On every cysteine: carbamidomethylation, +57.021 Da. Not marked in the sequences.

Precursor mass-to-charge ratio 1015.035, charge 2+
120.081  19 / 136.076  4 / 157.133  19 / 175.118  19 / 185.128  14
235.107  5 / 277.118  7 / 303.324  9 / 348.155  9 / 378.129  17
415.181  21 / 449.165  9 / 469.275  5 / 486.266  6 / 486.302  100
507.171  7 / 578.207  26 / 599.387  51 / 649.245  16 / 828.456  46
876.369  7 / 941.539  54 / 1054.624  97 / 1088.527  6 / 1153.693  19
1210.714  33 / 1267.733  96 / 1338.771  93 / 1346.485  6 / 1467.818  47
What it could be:
#1 AIDDFEAGGVIINDIPTLR [99%]
Modified residues: none
Molecular formula: C90H145N23O30
Calculated mass: 2028.0528 Da
Share of listed intensity explained: 91%
Cleavages seen: 13 of 18
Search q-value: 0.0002
Precursor neutral mass: 2028.055 Da
Assigned peaks:
- 120.081: imm(F)
- 157.133: a2
- 175.118: y1
- 185.128: b2
- 277.118: internal-FE
- 348.155: internal-FEA
- 378.129: internal-DDF
- 415.181: b4
- 469.275: y4-NH3
- 486.302: y4
- 507.171: internal-DDFE
- 599.387: y5
- 828.456: y7
- 876.369: b9
- 941.539: y8
- 1054.624: y9
- 1088.527: b11
- 1153.693: y10
- 1210.714: y11
- 1267.733: y12
- 1338.771: y13
- 1467.818: y14

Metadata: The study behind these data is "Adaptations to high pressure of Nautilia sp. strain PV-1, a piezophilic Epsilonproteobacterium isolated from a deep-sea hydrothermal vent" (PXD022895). Taxonomy: Nautilia sp. PV-1. Recorded for this sample: strain: PV-1; material: cells; genome: NZ_CP026530. Protease for the digest: trypsin. MS used: Q Exactive HF.